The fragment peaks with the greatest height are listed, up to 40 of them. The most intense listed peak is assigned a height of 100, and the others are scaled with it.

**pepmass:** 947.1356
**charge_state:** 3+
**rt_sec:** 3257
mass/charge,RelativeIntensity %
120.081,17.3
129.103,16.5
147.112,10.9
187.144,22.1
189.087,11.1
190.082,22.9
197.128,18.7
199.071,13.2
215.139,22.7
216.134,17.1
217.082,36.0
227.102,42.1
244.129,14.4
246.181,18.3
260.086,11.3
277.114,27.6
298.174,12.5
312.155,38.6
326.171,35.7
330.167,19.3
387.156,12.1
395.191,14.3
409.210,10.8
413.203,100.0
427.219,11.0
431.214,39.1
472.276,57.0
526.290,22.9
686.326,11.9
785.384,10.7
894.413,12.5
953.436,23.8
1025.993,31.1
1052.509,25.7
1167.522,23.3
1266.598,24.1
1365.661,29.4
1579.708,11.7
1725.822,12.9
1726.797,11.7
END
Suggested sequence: DTLTISGTPEVTC[Carbamidomethyl]VVVDVGH[Carbamidomethyl]DDPEVK
Certainty: 15%
Alternative assignments: DTLTISGTPEVTC[Carbamidomethyl]VVVDVGHDD[Carbamidomethyl]PEVK (10%); DTLTISGTPEVTC[Carbamidomethyl]VVVDVGHD[Carbamidomethyl]DPEVK (10%); something else (65%)
Too few site-determining ions to place the modification firmly.
Measured neutral mass: 2838.385 Da
Fragment ions (best match): 147.112 y(1) +K | 246.181 y(2) +V | 472.276 y(4) +PE | 953.436 y(8) | 1052.509 y(9) +V | 1167.522 y(10) +D | 1266.598 y(11) +V | 1365.661 y(12) +V | 1725.822 y(15) +TC[Carbamidomethyl]V | 1025.993 y(18)²⁺ +PEV | 217.082 b(2) +DT | 330.167 b(3) +L | 431.214 b(4) +T | 129.103 y(1)-H2O | 199.071 b(2)-H2O | 312.155 b(3)-H2O | 413.203 b(4)-H2O | 526.290 b(5)-H2O | 189.087 a(2) | 187.144 int TL-CO | 197.128 int TL-H2O | 215.139 int TL | 227.102 int PE | 326.171 int PEV | 427.219 int TPEV

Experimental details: Digestion: trypsin. Instrument: Q Exactive HF (fragmentation by HCD).